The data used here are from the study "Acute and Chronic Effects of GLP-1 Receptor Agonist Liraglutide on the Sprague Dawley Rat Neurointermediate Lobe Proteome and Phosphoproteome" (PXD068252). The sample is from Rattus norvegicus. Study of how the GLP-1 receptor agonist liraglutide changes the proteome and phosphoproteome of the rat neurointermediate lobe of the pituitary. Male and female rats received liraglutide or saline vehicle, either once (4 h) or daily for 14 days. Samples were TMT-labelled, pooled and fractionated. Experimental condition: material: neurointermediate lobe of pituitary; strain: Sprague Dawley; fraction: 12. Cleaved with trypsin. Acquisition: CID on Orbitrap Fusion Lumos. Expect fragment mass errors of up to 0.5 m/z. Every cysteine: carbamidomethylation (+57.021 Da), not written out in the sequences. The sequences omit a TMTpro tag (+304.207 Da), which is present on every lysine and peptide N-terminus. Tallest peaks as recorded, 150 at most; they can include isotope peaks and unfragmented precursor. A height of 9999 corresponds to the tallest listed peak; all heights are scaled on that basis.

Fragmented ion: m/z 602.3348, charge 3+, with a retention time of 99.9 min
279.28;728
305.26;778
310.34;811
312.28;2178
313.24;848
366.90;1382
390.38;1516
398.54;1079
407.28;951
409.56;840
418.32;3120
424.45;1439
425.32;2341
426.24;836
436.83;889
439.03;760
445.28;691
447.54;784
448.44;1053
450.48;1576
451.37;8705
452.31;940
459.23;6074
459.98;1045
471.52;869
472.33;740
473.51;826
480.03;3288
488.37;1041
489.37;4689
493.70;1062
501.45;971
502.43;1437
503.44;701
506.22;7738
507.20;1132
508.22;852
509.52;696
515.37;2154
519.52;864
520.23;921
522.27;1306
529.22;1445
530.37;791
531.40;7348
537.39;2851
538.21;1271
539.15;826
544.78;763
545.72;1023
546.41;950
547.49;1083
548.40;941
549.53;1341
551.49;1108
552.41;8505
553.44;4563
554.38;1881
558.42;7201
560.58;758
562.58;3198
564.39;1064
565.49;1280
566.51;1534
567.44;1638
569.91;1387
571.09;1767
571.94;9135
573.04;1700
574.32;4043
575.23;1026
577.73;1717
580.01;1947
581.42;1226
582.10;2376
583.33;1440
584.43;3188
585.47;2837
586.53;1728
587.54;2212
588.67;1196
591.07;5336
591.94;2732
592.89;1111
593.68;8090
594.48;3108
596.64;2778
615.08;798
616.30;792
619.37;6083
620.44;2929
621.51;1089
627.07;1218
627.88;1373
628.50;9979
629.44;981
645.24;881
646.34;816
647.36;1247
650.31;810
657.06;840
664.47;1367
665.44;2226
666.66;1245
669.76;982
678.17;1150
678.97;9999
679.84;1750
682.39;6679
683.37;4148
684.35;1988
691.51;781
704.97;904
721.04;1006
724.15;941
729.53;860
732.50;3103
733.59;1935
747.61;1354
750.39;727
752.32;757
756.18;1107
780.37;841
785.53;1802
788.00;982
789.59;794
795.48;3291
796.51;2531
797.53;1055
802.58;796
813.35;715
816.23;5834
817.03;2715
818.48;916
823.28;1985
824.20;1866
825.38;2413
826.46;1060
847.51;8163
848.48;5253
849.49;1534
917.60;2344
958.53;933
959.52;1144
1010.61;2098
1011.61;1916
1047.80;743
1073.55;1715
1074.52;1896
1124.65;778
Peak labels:
y2	312.28
y3-H2O	407.28
y3	425.32
y3 iso1	426.24
y7++	480.03
b2 or b6++	506.22
y8++	537.39
b7++	562.58
y9++	593.68
b3	619.37
b3 iso1	620.44
b8++	627.07
y5	682.39
b4	732.50
b4 iso1	733.59
b10++	747.61
y6	795.48
b11++	816.23
b5	847.51
b5 iso1	848.48
y7	958.53
b6	1010.61
y8	1073.55
Best candidate: NSLIN(+0.98)YLEQIHR
Confidence: 98%
Modifications: deamidation on N5
Molecular formula: C74[13C]7H130N20[15N]2O24
Theoretical neutral mass: 1803.9804 Da
Precursor error: +1.2 ppm
Bond coverage: 9 of 11
Measured neutral mass: 1803.983 Da